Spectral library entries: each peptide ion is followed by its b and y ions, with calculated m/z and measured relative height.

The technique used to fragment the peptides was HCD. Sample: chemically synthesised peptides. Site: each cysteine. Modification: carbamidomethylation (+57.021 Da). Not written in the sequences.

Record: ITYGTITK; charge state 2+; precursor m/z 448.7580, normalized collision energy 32
147.113,46 [y1]
215.139,34 [b2]
248.160,83 [y2]
361.245,15 [y3]
462.292,10 [y4]
519.314,43 [y5]
536.271,7 [b5]
682.377,100 [y6]
783.425,81 [y7]

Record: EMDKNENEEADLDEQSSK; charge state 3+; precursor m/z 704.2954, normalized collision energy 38
147.113,20 [y1]
234.145,32 [y2]
261.090,3 [b2]
321.177,64 [y3]
449.235,32 [y4]
561.251,10 [y10++]
578.278,62 [y5]
618.255,8 [b5]
693.305,100 [y6]
747.298,14 [b6]
806.389,54 [y7]
861.341,8 [b7]
921.416,69 [y8]
990.383,8 [b8]
992.453,59 [y9]
1121.496,13 [y10]

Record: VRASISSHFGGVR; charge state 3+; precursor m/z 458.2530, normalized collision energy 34
175.119,37 [y1]
256.177,3 [b2]
274.187,2 [y2]
307.685,2 [b6++]
331.209,5 [y3]
336.682,23 [y6++]
351.201,2 [b7++]
380.198,5 [y7++]
388.230,77 [y4]
414.246,12 [b4]
419.730,13 [b8++]
423.714,3 [y8++]
480.257,1 [y9++]
493.264,4 [b9++]
521.775,2 [b10++]
527.330,12 [b5]
535.299,100 [y5]
550.286,5 [b11++]
559.291,3 [y11++]
599.820,1 [b12++]
614.362,13 [b6]
637.342,2 [y12++]
672.358,12 [y6]
701.394,42 [b7]
759.390,6 [y7]
838.453,6 [b8]
846.422,4 [y8]

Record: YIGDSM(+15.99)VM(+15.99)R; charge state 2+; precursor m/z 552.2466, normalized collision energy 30
175.119,3 [y1]
277.155,18 [b2]
322.154,2 [y2]
328.149,1 [y5++]
334.176,3 [b3]
421.223,2 [y3]
449.203,1 [b4]
470.715,7 [y8++]
568.258,2 [y4]
655.290,13 [y5]
770.317,5 [y6]
827.339,100 [y7]
940.423,6 [y8]

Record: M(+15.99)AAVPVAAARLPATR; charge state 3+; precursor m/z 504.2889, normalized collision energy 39
175.119,18 [y1]
219.080,36 [b2]
290.117,22 [b3]
389.185,1 [b4]
392.743,1 [y7++]
428.262,2 [y8++]
444.257,11 [y4]
463.780,11 [y9++]
513.314,11 [y10++]
557.341,6 [y5]
561.841,100 [y11++]
611.375,21 [y12++]
646.893,22 [y13++]
682.412,9 [y14++]
926.553,2 [y9]
1122.674,2 [y11]

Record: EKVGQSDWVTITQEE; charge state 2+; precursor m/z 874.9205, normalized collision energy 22
148.060,18 [y1]
277.103,29 [y2]
405.162,35 [y3]
414.235,41 [b4]
506.209,76 [y4]
515.254,88 [b9++]
619.293,12 [y5]
629.325,100 [b6]
672.843,12 [b12++]
720.341,59 [y6]
736.873,18 [b13++]
744.352,18 [b7]
801.394,59 [b14++]
810.399,12 [y14++]
819.409,6 [y7]
1029.500,53 [b9]
1130.548,18 [b10]
1243.632,59 [b11]
1344.679,18 [b12]
1472.738,12 [b13]

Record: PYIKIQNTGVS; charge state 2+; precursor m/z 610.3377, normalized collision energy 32
106.050,8 [y1]
205.118,23 [y2]
261.123,100 [b2]
363.187,5 [y4]
374.207,38 [b3]
429.248,5 [b7++]
479.771,10 [b8++]
502.302,18 [b4]
508.282,45 [b9++]
557.816,7 [b10++]
605.289,6 [y6]
615.386,21 [b5]
718.373,2 [y7]
743.445,19 [b6]
846.468,18 [y8]
857.488,17 [b7]
958.536,10 [b8]
959.552,29 [y9]
1015.557,63 [b9]
1114.625,3 [b10]
1122.615,13 [y10]

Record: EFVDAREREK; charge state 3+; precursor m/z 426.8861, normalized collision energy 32
359.204,2 [y5++]
394.722,100 [y6++]
432.257,2 [y3]
452.236,89 [y7++]
501.770,70 [y8++]
561.299,2 [y4]
566.773,4 [b9++]
575.304,11 [y9++]

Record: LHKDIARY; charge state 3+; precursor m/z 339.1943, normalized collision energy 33
182.081,5 [y1]
247.640,7 [b4++]
251.150,28 [b2]
338.182,20 [y2]
379.245,2 [b3]
383.216,5 [y6++]
409.219,100 [y3]
451.746,28 [y7++]
494.272,11 [b4]
522.303,57 [y4]
637.330,83 [y5]
765.425,55 [y6]

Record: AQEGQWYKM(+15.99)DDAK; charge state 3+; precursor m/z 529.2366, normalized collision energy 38
147.113,45 [y1]
200.103,45 [b2]
218.150,100 [y2]
298.123,4 [y5++]
329.146,4 [b3]
333.177,18 [y3]
362.171,3 [y6++]
443.702,4 [y7++]
448.204,14 [y4]
536.742,8 [y8++]
595.239,22 [y5]
629.282,9 [y10++]
693.803,6 [y11++]
723.334,19 [y6]
863.368,1 [b7]
886.398,19 [y7]
991.463,2 [b8]
1072.477,11 [y8]

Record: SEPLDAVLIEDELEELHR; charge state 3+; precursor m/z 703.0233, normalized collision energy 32
175.119,29 [y1]
217.082,64 [b2]
312.178,32 [y2]
398.719,6 [y6++]
425.262,27 [y3]
463.241,2 [y7++]
520.754,7 [y8++]
554.305,46 [y4]
585.275,8 [y9++]
641.817,16 [y10++]
683.347,68 [y5]
698.359,26 [y11++]
747.894,12 [y12++]
783.412,8 [y13++]
796.431,36 [y6]
840.926,32 [y14++]
897.468,18 [y15++]
925.474,32 [y7]
945.994,20 [y16++]
1040.501,69 [y8]
1169.543,100 [y9]
1282.627,60 [y10]
1395.711,57 [y11]
1494.780,9 [y12]
1565.817,3 [y13]
1680.844,3 [y14]

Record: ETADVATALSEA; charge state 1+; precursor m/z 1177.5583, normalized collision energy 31
302.135,36 [b3]
417.162,84 [b4]
516.230,84 [b5]
587.267,100 [b6]
688.315,49 [b7]
759.352,73 [b8]

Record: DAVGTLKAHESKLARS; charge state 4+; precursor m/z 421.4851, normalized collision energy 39
106.050,87 [y1]
187.071,51 [b2]
262.151,9 [y2]
287.687,11 [y5++]
331.203,13 [y6++]
333.188,58 [y3]
446.272,100 [y4]
464.254,62 [y8++]
499.773,58 [y9++]
563.820,58 [y10++]
574.367,33 [y5]
620.362,27 [y11++]
661.399,80 [y6]
699.397,27 [y13++]
790.442,67 [y7]
927.501,40 [y8]
998.538,38 [y9]
1126.633,9 [y10]

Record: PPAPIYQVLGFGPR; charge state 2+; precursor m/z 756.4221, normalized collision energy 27
175.119,2 [y1]
195.113,17 [b2]
266.150,69 [b3]
272.172,2 [y2]
329.193,7 [y3]
363.203,2 [b4]
476.287,11 [b5]
533.283,18 [y5]
623.851,84 [y11++]
639.350,7 [b6]
646.367,14 [y6]
659.369,28 [y12++]
707.896,73 [y13++]
745.436,14 [y7]
767.409,5 [b7]
866.477,4 [b8]
873.494,19 [y8]
979.561,4 [b9]
1036.557,34 [y9]
1149.641,9 [y10]
1183.651,1 [b11]
1240.672,2 [b12]
1246.694,100 [y11]
1317.731,29 [y12]
1414.784,20 [y13]